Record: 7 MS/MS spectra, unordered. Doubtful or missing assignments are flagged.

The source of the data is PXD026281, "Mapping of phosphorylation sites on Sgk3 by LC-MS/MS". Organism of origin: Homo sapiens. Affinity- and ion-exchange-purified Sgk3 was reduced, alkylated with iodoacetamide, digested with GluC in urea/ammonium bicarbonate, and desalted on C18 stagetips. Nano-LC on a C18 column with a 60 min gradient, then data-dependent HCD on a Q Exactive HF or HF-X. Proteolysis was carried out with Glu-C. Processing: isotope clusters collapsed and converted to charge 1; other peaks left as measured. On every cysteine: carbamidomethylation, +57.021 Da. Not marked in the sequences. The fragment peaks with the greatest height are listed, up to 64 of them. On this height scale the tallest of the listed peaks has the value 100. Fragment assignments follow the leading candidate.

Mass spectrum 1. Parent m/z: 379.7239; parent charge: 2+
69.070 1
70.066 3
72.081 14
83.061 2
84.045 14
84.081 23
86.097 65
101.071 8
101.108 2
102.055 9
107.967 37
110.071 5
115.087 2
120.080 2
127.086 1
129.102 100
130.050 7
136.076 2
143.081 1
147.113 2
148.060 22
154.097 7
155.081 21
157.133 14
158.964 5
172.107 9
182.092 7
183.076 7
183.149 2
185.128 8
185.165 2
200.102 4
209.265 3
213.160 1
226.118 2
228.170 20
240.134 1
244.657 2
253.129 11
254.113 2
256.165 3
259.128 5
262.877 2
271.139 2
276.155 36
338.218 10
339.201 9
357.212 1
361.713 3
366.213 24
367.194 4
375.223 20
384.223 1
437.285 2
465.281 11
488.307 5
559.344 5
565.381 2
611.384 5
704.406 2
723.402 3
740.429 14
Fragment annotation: 72.081 = imm V, 84.045 = imm E-H2O, 84.081 = imm K-NH3, 86.097 = imm L/I, 101.071 = a1, 101.108 = imm K, 102.055 = imm E, 115.087 = int AA-CO, 130.050 = y1-H2O, 143.081 = int AA, 148.060 = y1, 157.133 = int AI-CO, 172.107 = a2, 182.092 = b2-H2O, 183.076 = b2-NH3, 185.128 = int AI, 185.165 = int IV-CO, 200.102 = b2, 213.160 = int IV, 228.170 = int VK, 244.657 = y4(2+), 253.129 = b3-H2O, 254.113 = b3-NH3, 256.165 = int AAI, 259.128 = y2-NH3, 271.139 = b3, 276.155 = y2, 357.212 = y3-H2O, 366.213 = b4-H2O, 367.194 = b4-NH3, 375.223 = y3, 384.223 = b4, 465.281 = b5-H2O, 488.307 = y4, 559.344 = y5, 611.384 = b6
Proposed peptide: QAAIVKE
How sure: high
Alternative assignments: none
PTMs: none; Explained intensity: 61%; Organism: Homo sapiens

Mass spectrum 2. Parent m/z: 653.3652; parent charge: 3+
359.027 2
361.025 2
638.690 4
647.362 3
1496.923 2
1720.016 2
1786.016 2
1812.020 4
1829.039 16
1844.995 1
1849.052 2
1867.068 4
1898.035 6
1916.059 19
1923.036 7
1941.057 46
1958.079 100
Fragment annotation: 647.362 = prec-H2O(3+), 1844.995 = y15, 1958.079 = prec
Proposed peptide: ISQNKRAVRRLRTACE
How sure: low
Alternative assignments: none

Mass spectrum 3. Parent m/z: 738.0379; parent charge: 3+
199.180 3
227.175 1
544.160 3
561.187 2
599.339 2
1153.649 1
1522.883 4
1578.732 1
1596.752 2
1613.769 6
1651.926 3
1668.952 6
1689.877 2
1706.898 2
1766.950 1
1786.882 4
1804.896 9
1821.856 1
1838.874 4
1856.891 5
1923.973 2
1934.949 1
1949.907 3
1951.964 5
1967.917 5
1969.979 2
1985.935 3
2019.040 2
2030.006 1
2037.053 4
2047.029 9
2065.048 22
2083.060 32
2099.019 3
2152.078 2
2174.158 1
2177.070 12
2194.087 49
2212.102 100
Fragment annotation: 199.180 = a2, 227.175 = b2, 561.187 = y4, 599.339 = b5, 1153.649 = b9, 1522.883 = b13, 1596.752 = y13-NH3, 1613.769 = y13, 1651.926 = b14, 1786.882 = b15-H2O, 1804.896 = b15, 1838.874 = y15-H2O, 1856.891 = y15, 1923.973 = a16, 1934.949 = b16-NH3, 1951.964 = b16, 1967.917 = y16-H2O, 1985.935 = y16, 2037.053 = a17, 2047.029 = b17-H2O, 2065.048 = b17, 2099.019 = y17, 2212.102 = prec
Proposed peptide: LLEKDRQNRLGAKEDFLE, carrying a calcium ion in place of two protons (+37.947 Da) at an undetermined site
How sure: fairly high
Alternative assignments: none
Organism: Homo sapiens

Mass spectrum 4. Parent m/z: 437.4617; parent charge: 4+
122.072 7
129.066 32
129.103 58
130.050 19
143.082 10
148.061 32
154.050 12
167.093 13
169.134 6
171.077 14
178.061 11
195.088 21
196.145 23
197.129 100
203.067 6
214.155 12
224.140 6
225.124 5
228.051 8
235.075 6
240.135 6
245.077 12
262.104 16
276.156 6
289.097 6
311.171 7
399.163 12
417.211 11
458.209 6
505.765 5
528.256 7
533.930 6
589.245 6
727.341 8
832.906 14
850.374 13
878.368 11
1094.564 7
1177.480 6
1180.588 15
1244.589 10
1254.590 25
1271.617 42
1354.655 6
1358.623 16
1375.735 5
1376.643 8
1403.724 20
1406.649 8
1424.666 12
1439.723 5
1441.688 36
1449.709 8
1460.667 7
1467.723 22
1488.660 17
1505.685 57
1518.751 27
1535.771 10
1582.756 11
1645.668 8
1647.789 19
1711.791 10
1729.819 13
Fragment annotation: 130.050 = y1-H2O, 148.061 = y1, 214.155 = a2, 224.140 = b2-H2O, 225.124 = b2-NH3, 245.077 = y2-NH3, 262.104 = y2, 311.171 = b3-H2O, 399.163 = y3, 458.209 = b4-H2O, 533.930 = b13(3+), 727.341 = y6, 1094.564 = y9-NH3, 1254.590 = y10-NH3, 1271.617 = y10, 1354.655 = y11-CH4SO, 1441.688 = y12-CH4SO, 1467.723 = b12-H2O, 1488.660 = y12-NH3, 1505.685 = y12, 1535.771 = b13-CH4SO, 1582.756 = b13-NH3
Proposed peptide: QISM[+15.9949]CQKKAKEHNE
How sure: fairly high
Alternative assignments: none
PTMs: oxidation on M4; Explained intensity: 38%; Organism: Homo sapiens

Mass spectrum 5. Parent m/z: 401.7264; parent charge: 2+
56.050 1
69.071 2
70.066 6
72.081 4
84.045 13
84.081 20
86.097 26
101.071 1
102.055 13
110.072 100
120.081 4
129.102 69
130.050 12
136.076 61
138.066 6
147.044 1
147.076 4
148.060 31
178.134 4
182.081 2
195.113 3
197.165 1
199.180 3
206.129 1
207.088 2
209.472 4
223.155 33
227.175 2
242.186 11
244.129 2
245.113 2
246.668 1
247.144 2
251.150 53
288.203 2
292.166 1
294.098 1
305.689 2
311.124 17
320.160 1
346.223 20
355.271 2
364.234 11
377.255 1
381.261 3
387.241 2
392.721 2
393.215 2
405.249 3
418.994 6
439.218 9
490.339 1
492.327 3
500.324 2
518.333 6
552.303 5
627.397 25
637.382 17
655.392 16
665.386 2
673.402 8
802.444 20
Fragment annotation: 70.066 = imm P, 84.045 = imm E-H2O, 86.097 = imm L/I, 102.055 = imm E, 110.072 = imm H, 130.050 = y1-H2O, 148.060 = y1, 195.113 = int PP, 199.180 = int LL-CO, 223.155 = a2, 227.175 = int LL, 245.113 = y2, 251.150 = b2, 292.166 = int PPP, 346.223 = b3-H2O, 364.234 = b3, 392.721 = prec-H2O(2+), 393.215 = prec-NH3(2+), 405.249 = int LPPP, 439.218 = y4, 552.303 = y5, 627.397 = a6, 637.382 = b6-H2O, 655.392 = b6, 665.386 = y6, 802.444 = prec
Proposed peptide: HLLPPPE
How sure: medium
Alternative assignments: none

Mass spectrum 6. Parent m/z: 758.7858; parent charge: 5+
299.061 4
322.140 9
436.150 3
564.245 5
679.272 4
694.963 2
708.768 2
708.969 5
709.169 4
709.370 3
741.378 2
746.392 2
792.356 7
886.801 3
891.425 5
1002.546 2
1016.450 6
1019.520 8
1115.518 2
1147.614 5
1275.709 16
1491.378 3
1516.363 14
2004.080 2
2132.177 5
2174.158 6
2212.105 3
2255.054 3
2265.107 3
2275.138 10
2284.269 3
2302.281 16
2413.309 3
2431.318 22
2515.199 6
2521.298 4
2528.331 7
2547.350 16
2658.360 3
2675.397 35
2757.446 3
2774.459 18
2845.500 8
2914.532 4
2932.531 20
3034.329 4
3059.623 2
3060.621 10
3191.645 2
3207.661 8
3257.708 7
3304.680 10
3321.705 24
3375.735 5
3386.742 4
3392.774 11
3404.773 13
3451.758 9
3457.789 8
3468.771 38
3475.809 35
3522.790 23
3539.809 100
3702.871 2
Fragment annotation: 322.140 = b3, 436.150 = y3, 564.245 = y4, 679.272 = y5, 708.768 = y31(5+), 708.969 = y31(5+) iso1, 709.169 = y31(5+) iso2, 709.370 = y31(5+) iso3, 741.378 = y32(5+), 792.356 = y6, 891.425 = y7, 1002.546 = y17(2+), 1016.450 = b9, 1019.520 = y8, 1115.518 = b10, 1147.614 = y9, 1275.709 = y10, 2004.080 = y17, 2132.177 = y18, 2284.269 = y20-H2O, 2302.281 = y20, 2413.309 = y21-H2O, 2431.318 = y21, 2515.199 = b23, 2528.331 = y22-H2O, 2658.360 = y23-NH3, 2675.397 = y23, 2757.446 = y24-NH3, 2774.459 = y24, 2845.500 = y25, 2914.532 = y26-H2O, 2932.531 = y26, 3060.621 = y27, 3207.661 = y28, 3257.708 = y29-CH4SO, 3304.680 = y29-NH3, 3321.705 = y29, 3404.773 = y30-CH4SO, 3451.758 = y30-NH3, 3468.771 = y30, 3475.809 = y31-CH4SO, 3522.790 = y31-NH3, 3539.809 = y31, 3702.871 = y32
Proposed peptide: SYAFNM[+15.9949]KSAVEDEGLKGK[+28.0313]ISEADKKKVLDKCQE
How sure: medium
Alternative assignments: SYAFNM[+15.9949]KSAVEDEGLKGKISEADK[+28.0313]KKVLDKCQE (very low)

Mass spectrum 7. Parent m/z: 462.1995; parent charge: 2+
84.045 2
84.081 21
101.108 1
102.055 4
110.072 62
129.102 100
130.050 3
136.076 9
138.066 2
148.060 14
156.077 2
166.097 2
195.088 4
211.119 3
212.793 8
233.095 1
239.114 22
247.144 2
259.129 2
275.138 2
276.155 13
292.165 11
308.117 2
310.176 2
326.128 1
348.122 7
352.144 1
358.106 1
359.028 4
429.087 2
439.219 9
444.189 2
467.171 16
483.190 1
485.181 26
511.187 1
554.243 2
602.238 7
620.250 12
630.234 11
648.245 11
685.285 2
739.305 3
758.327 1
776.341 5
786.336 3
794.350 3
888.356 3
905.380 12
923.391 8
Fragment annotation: 84.045 = imm E-H2O, 84.081 = imm K-NH3, 101.108 = imm K, 102.055 = imm E, 110.072 = imm H, 130.050 = y1-H2O, 136.076 = imm Y, 148.060 = y1, 211.119 = a2, 233.095 = int TM, 239.114 = b2, 259.129 = y2-NH3, 276.155 = y2, 292.165 = int YK, 348.122 = int TMD, 352.144 = b3-H2O, 439.219 = y3, 467.171 = b4-H2O, 485.181 = b4, 511.187 = int TMDY, 554.243 = y4, 620.250 = a5, 630.234 = b5-H2O, 648.245 = b5, 685.285 = y5, 758.327 = b6-H2O, 776.341 = b6, 786.336 = y6, 923.391 = prec
Proposed peptide: HTMDYKE
How sure: high
Alternative assignments: none
PTMs: none; Explained intensity: 63%; Organism: Homo sapiens